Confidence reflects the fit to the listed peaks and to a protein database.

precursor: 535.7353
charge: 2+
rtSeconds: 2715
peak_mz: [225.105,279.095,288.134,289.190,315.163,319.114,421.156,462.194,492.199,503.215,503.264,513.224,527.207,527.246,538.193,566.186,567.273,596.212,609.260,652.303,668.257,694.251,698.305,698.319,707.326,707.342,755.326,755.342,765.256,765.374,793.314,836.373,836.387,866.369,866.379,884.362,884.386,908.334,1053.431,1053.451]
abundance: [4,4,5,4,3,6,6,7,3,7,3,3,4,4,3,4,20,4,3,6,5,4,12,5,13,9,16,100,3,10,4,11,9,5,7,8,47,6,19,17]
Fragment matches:
- y3, 289.190
- y5, 567.273
- y6, 698.319
- y7, 755.342
- y8, 884.386
- y8-18, 866.369
- a2, 288.134
Candidates, best first:
- WEGMYDAAK, 0.99
Modified residues: none; Formula: C48H67N11O15S; Cleavages seen: 5 of 8; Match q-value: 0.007; Observed mass: 1069.456 Da

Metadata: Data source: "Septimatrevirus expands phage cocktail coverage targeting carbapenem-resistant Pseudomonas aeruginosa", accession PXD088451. The peptides result from digestion with trypsin. For these measurements the instrument was timsTOF HT.